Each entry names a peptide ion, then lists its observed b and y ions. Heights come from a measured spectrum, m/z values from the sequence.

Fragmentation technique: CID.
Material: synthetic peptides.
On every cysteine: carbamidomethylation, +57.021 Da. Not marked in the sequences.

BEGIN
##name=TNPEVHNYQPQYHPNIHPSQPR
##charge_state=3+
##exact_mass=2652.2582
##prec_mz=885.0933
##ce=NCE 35
272.172 | 2.6% y2 / 292.661 | 2.6% y5^2+
396.685 | 5.3% b7^2+ / 417.733 | 2.6% y7^2+
442.193 | 7.9% b4 / 478.217 | 5.3% b8^2+
487.262 | 5.3% y4 / 523.281 | 26.3% y9^2+
541.262 | 10.5% b5 / 542.246 | 5.3% b9^2+
584.315 | 39.5% y5 / 591.810 | 10.5% y10^2+
654.802 | 5.3% b11^2+ / 673.342 | 7.9% y11^2+
678.321 | 15.8% b6 / 721.374 | 29.0% y6
736.334 | 7.9% b12^2+ / 737.371 | 10.5% y12^2+
785.897 | 73.7% y13^2+ / 792.363 | 29.0% b7
804.863 | 18.4% b13^2+ / 834.458 | 10.5% y7
849.927 | 23.7% y14^2+ / 853.390 | 23.7% b14^2+
910.411 | 5.3% b15^2+ / 931.458 | 39.5% y15^2+
948.501 | 2.6% y8 / 955.427 | 7.9% b8
966.953 | 13.2% b16^2+ / 988.480 | 52.6% y16^2+
1035.482 | 21.1% b17^2+ / 1045.554 | 55.3% y9
1057.009 | 100.0% y17^2+ / 1083.485 | 23.7% b9
1084.009 | 18.4% b18^2+ / 1106.543 | 36.9% y18^2+
1171.065 | 2.6% y19^2+ / 1182.613 | 10.5% y10
1191.554 | 5.3% b20^2+ / 1219.591 | 29.0% y20^2+
1308.597 | 2.6% b11 / 1345.676 | 2.6% y11
1471.660 | 5.3% b12 / 1473.735 | 5.3% y12
1570.787 | 5.3% y13 / 1608.719 | 2.6% b13
END

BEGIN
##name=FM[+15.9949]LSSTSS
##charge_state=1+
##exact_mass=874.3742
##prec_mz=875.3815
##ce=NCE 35
295.111 | 4.0% b2 / 381.162 | 1.0% y4
408.195 | 4.0% b3 / 468.194 | 3.0% y5
495.227 | 11.0% b4 / 581.278 | 14.0% y6
582.259 | 13.0% b5 / 683.307 | 33.0% b6
728.313 | 2.0% y7 / 770.339 | 100.0% b7
END

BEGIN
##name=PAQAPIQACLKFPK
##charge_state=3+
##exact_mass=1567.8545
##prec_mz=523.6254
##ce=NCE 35
169.097 | 9.0% b2 / 244.166 | 8.0% y2
260.168 | 1.0% y4^2+ / 297.156 | 16.0% b3
368.193 | 15.0% b4 / 391.234 | 14.0% y3
396.725 | 3.0% y6^2+ / 432.244 | 10.0% y7^2+
465.246 | 9.0% b5 / 496.273 | 14.0% y8^2+
552.815 | 3.0% y9^2+ / 578.330 | 11.0% b6
589.821 | 2.0% b11^2+ / 601.342 | 68.0% y10^2+
632.413 | 7.0% y5 / 636.860 | 72.0% y11^2+
663.355 | 12.0% b12^2+ / 700.890 | 100.0% y12^2+
706.388 | 7.0% b7 / 711.882 | 4.0% b13^2+
736.408 | 66.0% y13^2+ / 777.425 | 2.0% b8
792.444 | 9.0% y6 / 863.481 | 17.0% y7
937.456 | 1.0% b9 / 991.539 | 4.0% y8
1050.540 | 2.0% b10 / 1201.676 | 2.0% y10
END

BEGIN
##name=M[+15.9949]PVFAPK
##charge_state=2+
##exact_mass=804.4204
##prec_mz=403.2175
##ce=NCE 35
147.113 | 10.0% y1 / 244.166 | 100.0% y2
245.095 | 40.0% b2 / 281.173 | 4.0% y5^2+
315.203 | 58.0% y3 / 329.700 | 22.0% y6^2+
344.164 | 46.0% b3 / 462.271 | 79.0% y4
491.232 | 18.0% b4 / 561.340 | 90.0% y5
562.269 | 59.0% b5 / 658.392 | 80.0% y6
659.322 | 36.0% b6
END

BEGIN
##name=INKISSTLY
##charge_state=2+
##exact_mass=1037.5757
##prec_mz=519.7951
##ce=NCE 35
182.081 | 51.0% y1 / 228.134 | 17.0% b2
295.165 | 24.0% y2 / 356.229 | 22.0% b3
372.716 | 6.0% b7^2+ / 396.213 | 6.0% y3
406.232 | 6.0% y7^2+ / 429.258 | 39.0% b8^2+
469.313 | 28.0% b4 / 483.245 | 36.0% y4
556.345 | 42.0% b5 / 570.277 | 16.0% y5
643.377 | 8.0% b6 / 683.361 | 21.0% y6
744.425 | 31.0% b7 / 811.456 | 48.0% y7
857.509 | 100.0% b8 / 925.499 | 20.0% y8
END

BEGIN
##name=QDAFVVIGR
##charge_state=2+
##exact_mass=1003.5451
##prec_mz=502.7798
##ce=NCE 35
175.119 | 2.0% y1 / 232.140 | 28.0% y2
244.093 | 9.0% b2 / 315.130 | 11.0% b3
345.224 | 59.0% y3 / 444.293 | 100.0% y4
462.198 | 10.0% b4 / 543.361 | 55.0% y5
561.267 | 7.0% b5 / 660.335 | 3.0% b6
690.430 | 20.0% y6 / 761.467 | 17.0% y7
773.419 | 4.0% b7 / 876.494 | 2.0% y8
END

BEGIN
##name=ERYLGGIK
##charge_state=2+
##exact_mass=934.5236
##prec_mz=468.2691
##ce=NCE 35
147.113 | 12.5% y1 / 260.197 | 3.1% y2
286.151 | 3.1% b2 / 317.218 | 3.1% y3
374.240 | 12.5% y4 / 395.216 | 3.1% b7^2+
403.748 | 100.0% y7^2+ / 487.324 | 3.1% y5
562.298 | 6.2% b4 / 619.320 | 4.7% b5
650.387 | 9.4% y6 / 676.341 | 23.4% b6
789.425 | 73.4% b7
END

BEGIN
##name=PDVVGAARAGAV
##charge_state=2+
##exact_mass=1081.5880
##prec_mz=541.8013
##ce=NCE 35
189.123 | 1.0% y2 / 213.087 | 22.0% b2
312.155 | 40.0% b3 / 317.182 | 2.0% y4
383.714 | 20.0% b8^2+ / 411.224 | 27.0% b4
419.233 | 2.0% b9^2+ / 435.761 | 2.0% y10^2+
447.743 | 9.0% b10^2+ / 468.245 | 5.0% b5
473.283 | 9.0% y5 / 483.262 | 24.0% b11^2+
493.275 | 4.0% y11^2+ / 610.320 | 4.0% b7
615.357 | 14.0% y7 / 672.379 | 100.0% y8
766.421 | 8.0% b8 / 771.447 | 43.0% y9
837.458 | 3.0% b9 / 870.516 | 18.0% y10
894.479 | 3.0% b10 / 965.516 | 3.0% b11
985.543 | 4.0% y11
END

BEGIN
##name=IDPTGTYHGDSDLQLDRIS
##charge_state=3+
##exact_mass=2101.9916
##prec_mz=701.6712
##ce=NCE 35
229.118 | 3.4% b2 / 490.262 | 3.4% y4
603.346 | 6.9% y5 / 731.405 | 3.4% y6
750.834 | 6.9% b14^2+ / 807.376 | 3.4% b15^2+
838.897 | 8.6% y15^2+ / 844.489 | 1.7% y7
885.410 | 5.2% b8 / 889.421 | 5.2% y16^2+
937.948 | 100.0% y17^2+ / 942.940 | 6.9% b17^2+
995.461 | 6.9% y18^2+ / 999.482 | 5.2% b18^2+
END

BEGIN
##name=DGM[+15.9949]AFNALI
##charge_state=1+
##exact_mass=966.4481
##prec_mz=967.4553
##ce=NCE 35
391.128 | 3.0% b4 / 538.197 | 12.0% b5
577.334 | 3.0% y5 / 648.372 | 2.0% y6
652.240 | 7.0% b6 / 723.277 | 36.0% b7
795.407 | 1.0% y7 / 836.361 | 100.0% b8
852.428 | 2.0% y8
END

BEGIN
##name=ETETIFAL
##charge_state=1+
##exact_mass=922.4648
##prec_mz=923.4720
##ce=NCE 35
360.140 | 4.8% b3 / 461.188 | 6.3% b4
564.339 | 11.1% y5 / 574.272 | 47.6% b5
693.382 | 9.5% y6 / 721.340 | 50.8% b6
792.377 | 100.0% b7
END

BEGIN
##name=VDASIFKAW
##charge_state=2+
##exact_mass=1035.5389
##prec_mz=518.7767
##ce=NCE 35
205.097 | 50.0% y1 / 215.103 | 17.9% b2
276.134 | 10.7% y2 / 286.140 | 10.7% b3
373.172 | 10.7% b4 / 404.229 | 14.3% y3
411.729 | 7.1% y7^2+ / 416.732 | 7.1% b8^2+
469.243 | 3.6% y8^2+ / 486.256 | 28.6% b5
551.298 | 75.0% y4 / 633.324 | 7.1% b6
664.382 | 32.2% y5 / 751.414 | 21.4% y6
761.419 | 7.1% b7 / 822.451 | 35.7% y7
832.456 | 100.0% b8
END